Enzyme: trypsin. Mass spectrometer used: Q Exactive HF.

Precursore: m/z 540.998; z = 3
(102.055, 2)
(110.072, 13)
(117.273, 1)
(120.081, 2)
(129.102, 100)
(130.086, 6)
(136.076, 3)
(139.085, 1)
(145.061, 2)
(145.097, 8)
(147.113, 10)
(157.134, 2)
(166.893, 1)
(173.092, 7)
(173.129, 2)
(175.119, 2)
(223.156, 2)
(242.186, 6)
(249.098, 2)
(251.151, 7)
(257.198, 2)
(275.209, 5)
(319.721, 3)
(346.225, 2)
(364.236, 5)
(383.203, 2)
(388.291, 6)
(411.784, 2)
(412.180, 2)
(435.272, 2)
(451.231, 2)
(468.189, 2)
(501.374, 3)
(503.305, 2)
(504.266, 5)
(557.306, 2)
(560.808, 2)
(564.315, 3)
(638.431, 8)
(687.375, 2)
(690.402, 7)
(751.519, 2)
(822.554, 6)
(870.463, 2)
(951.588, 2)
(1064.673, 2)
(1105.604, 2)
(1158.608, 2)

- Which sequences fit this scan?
  #1 LKGSGNLEAIHIIKK (prob. 99%)

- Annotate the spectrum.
  102.055 imm(E)
110.072 imm(H)
129.102 y1-H2O
130.086 y1-NH3
147.113 y1
242.186 b2
257.198 y2-H2O
275.209 y2
319.721 y5^2
364.236 int(IHI)
388.291 y3
411.784 y7^2
435.272 int(AIHI)
451.231 int(EAIH)
501.374 y4
503.305 y14^3
557.306 b6
560.808 b11^2
638.431 y5
690.402 y13^2
751.519 y6
822.554 y7
870.463 b9
951.588 y8
1064.673 y9